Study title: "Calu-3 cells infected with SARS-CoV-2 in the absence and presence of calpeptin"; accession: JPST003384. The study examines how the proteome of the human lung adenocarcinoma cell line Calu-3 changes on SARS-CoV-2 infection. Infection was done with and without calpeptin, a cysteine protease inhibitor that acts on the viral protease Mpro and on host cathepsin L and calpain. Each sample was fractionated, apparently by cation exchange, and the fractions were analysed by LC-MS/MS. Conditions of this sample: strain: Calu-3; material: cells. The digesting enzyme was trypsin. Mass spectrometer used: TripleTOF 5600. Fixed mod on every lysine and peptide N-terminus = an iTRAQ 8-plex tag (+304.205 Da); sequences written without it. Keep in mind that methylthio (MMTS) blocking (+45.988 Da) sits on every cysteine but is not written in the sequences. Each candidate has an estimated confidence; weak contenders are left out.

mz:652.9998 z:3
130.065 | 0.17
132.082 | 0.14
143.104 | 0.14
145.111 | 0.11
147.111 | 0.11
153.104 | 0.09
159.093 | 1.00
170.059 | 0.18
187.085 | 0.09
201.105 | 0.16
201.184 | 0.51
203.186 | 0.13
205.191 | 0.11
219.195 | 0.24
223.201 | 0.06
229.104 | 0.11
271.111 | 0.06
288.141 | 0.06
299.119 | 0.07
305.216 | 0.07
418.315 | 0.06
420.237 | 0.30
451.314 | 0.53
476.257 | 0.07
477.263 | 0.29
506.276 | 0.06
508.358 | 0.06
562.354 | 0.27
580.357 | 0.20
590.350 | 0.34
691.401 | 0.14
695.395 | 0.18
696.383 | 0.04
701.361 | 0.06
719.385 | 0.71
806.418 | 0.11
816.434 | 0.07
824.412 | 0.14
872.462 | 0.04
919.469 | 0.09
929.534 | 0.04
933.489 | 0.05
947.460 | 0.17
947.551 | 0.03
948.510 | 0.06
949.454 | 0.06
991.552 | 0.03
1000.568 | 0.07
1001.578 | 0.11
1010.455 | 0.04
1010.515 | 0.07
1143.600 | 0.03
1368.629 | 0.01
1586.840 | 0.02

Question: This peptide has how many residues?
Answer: It has 11 residues.

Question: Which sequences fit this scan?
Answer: DGIEPMWEDEK
Confidence: confident
Alternative assignments: -

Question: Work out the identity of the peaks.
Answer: W immonium (159.093); b4 (719.385); y1 (451.314); b3 (590.350); b1 (420.237); b2 (477.263); a3 (562.354); y2 (580.357); y3 (695.395); y4-H2O (806.418); b5 (816.434); y5 (1010.515)